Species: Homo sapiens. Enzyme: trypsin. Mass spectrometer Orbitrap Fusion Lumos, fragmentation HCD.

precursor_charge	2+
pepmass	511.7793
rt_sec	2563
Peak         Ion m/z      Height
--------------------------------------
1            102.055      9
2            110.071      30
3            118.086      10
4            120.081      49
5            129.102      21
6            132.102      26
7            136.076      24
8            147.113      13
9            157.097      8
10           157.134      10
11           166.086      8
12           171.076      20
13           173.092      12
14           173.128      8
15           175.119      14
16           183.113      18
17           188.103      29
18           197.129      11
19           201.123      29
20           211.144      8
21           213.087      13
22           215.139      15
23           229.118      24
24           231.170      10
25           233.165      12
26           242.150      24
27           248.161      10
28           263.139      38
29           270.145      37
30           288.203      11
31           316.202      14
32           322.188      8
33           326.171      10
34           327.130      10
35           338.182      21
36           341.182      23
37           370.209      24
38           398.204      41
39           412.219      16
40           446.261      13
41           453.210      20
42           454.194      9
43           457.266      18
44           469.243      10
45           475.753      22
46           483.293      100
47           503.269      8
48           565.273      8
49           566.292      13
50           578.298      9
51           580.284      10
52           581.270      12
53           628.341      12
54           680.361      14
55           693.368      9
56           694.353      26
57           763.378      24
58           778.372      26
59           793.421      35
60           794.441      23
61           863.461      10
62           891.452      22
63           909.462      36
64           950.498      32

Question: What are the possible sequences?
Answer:
1) LDSLHPDLI	very strong, 98%

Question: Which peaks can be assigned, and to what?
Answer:
909.462 y8
110.071 Imm-H
201.123 a2
778.372 b7
132.102 y1
229.118 b2
794.441 y7
891.452 b8
338.182 SLH internal
453.210 DSLH internal
457.266 y4
566.292 b5
326.171 PDL internal
863.461 a8
503.269 p-NH3 2+